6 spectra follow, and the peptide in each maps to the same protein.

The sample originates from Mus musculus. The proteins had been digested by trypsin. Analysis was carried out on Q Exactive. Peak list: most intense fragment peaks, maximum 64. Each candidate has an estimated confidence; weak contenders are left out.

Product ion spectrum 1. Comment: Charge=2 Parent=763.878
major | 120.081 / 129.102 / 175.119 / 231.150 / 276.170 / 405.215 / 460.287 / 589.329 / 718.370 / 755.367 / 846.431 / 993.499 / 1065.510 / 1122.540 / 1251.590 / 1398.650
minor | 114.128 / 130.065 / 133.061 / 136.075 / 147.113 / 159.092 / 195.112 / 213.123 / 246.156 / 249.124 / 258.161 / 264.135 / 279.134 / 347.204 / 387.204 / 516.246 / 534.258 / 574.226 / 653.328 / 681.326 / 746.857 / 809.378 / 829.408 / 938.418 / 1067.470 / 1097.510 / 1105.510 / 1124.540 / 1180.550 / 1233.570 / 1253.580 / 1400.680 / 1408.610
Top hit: KFEEFQEELTAR (high)
Identified fragments: 175.12 y1; 246.16 y2; 347.20 y3; 460.29 y4; 589.33 y5; 718.37 y6; 846.43 y7; 993.50 y8; 1122.54 y9; 1251.59 y10; 1398.65 y11; 276.17 b2; 405.22 b3; 534.26 b4; 681.33 b5; 809.38 b6; 938.42 b7; 1067.47 b8; 1180.55 b9; 829.41 y7-NH3; 1105.51 y9-NH3; 1233.57 y10-H2O; 258.16 b2-H2O; 387.20 b3-H2O; 516.25 b4-H2O; 653.33 a5; 755.37 p-NH3(2+); 120.08 imm(F)

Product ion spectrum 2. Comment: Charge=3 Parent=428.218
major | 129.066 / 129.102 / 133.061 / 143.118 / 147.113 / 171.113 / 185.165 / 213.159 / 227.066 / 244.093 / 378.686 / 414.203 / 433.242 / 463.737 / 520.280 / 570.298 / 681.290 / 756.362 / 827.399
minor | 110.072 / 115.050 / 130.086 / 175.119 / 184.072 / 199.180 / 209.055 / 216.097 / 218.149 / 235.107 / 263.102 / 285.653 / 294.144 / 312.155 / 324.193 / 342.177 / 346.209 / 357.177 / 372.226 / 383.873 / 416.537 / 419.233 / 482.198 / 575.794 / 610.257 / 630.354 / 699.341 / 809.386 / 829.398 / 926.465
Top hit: DQLVAGEHSQAK (high)
Identified fragments: 147.11 y1; 218.15 y2; 346.21 y3; 433.24 y4; 570.30 y5; 285.65 y5(2+); 699.34 y6; 756.36 y7; 378.69 y7(2+); 827.40 y8; 414.20 y8(2+); 926.47 y9; 463.74 y9(2+); 520.28 y10(2+); 244.09 b2; 357.18 b3; 129.10 y1-H2O; 130.09 y1-NH3; 809.39 y8-H2O; 575.79 y11-NH3(2+); 227.07 b2-NH3; 216.10 a2; 129.07 AG internal; 143.12 VA-CO internal; 171.11 VA internal; 185.17 LV-CO internal; 213.16 LV internal; 482.20 EHSQ internal; 110.07 imm(H)

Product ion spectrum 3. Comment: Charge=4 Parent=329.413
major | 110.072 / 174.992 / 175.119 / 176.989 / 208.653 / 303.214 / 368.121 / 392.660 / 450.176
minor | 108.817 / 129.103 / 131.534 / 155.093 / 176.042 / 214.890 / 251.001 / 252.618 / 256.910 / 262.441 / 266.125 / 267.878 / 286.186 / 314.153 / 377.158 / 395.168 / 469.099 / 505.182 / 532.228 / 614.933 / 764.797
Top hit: HQEHHDDIKR (high)
Identified fragments: 175.12 y1; 303.21 y2; 208.65 y3(2+); 266.13 b2; 395.17 b3; 532.23 b4; 392.66 b6(2+); 450.18 b7(2+); 286.19 y2-NH3; 377.16 b3-H2O; 368.12 HDD internal; 505.18 HHDD internal; 110.07 imm(H)

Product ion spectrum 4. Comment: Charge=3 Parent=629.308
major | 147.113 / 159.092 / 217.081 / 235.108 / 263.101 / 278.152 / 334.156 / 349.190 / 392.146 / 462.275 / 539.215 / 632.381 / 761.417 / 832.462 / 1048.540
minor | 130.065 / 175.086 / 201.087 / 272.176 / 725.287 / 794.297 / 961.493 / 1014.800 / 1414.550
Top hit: DFEFWLSEAEGLLAMK (high)
Identified fragments: 147.11 y1; 278.15 y2; 349.19 y3; 462.28 y4; 632.38 y6; 761.42 y7; 832.46 y8; 961.49 y9; 1048.54 y10; 263.10 b2; 392.15 b3; 539.22 b4; 725.29 b5; 235.11 a2; 201.09 EA internal; 217.08 SE internal; 334.16 FW internal; 159.09 imm(W)

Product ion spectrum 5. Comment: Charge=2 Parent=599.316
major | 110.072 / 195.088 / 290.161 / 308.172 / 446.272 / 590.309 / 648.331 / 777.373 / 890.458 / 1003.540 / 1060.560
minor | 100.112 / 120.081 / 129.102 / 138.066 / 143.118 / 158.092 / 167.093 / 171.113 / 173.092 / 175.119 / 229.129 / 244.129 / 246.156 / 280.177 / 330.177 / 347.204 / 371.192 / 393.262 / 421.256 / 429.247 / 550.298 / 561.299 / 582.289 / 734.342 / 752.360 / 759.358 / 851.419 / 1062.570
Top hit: HGLLESDVTAR (high)
Identified fragments: 175.12 y1; 246.16 y2; 347.20 y3; 446.27 y4; 561.30 y5; 648.33 y6; 777.37 y7; 890.46 y8; 1003.54 y9; 1060.56 y10; 195.09 b2; 308.17 b3; 421.26 b4; 550.30 b5; 752.36 b7; 851.42 b8; 158.09 y1-NH3; 229.13 y2-NH3; 330.18 y3-NH3; 429.25 y4-NH3; 759.36 y7-H2O; 290.16 b3-H2O; 734.34 b7-H2O; 167.09 a2; 280.18 a3; 393.26 a4; 590.31 p-H2O(2+); 143.12 GL-CO internal; 171.11 GL internal; 173.09 TA internal; 110.07 imm(H)

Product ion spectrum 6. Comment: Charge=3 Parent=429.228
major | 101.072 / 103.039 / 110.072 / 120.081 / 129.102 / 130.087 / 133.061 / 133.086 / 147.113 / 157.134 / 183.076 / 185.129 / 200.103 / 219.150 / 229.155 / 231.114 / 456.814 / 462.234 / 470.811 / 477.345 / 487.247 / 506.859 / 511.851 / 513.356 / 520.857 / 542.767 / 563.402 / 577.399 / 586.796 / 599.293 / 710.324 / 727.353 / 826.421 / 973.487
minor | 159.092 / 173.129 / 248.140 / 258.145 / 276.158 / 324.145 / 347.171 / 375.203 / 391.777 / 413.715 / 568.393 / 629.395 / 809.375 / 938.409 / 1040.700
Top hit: LAQFVQHWEK (high)
Identified fragments: 147.11 y1; 276.16 y2; 462.23 y3; 599.29 y4; 727.35 y5; 826.42 y6; 413.72 y6(2+); 973.49 y7; 487.25 y7(2+); 586.80 y9(2+); 185.13 b2; 129.10 y1-H2O; 130.09 y1-NH3; 258.15 y2-H2O; 710.32 y5-NH3; 542.77 y8-NH3(2+); 157.13 a2; 200.10 AQ internal; 324.15 HW internal; 347.17 AQF internal; 375.20 QFV internal; 101.07 imm(Q); 110.07 imm(H); 120.08 imm(F); 159.09 imm(W)

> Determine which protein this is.
Spectrin alpha chain, erythrocytic 1 (Spta1, P08032).